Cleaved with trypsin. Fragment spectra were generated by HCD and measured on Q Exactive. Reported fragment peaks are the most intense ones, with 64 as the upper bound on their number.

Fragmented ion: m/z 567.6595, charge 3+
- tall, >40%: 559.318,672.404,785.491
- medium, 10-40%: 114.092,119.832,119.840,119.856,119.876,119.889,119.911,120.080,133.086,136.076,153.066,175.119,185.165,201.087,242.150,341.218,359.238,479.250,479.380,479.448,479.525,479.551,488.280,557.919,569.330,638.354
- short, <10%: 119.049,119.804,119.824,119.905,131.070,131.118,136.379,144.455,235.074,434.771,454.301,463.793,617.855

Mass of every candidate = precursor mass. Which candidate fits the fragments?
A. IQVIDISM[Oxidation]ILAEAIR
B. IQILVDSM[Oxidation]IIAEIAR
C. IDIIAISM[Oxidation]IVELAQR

A, peptide IQVIDISM[Oxidation]ILAEAIR. Compare the matched b and y ions: 10 for A, 7 for B and 1 for C.

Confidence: 99%
Peak annotations:
175.119  y1
201.087  internal AE
235.074  internal SM[Oxidation]
242.150  b2
341.218  b3
359.238  y3
454.301  b4
488.280  y4
559.318  y5
569.330  b5
672.404  y6
785.491  y7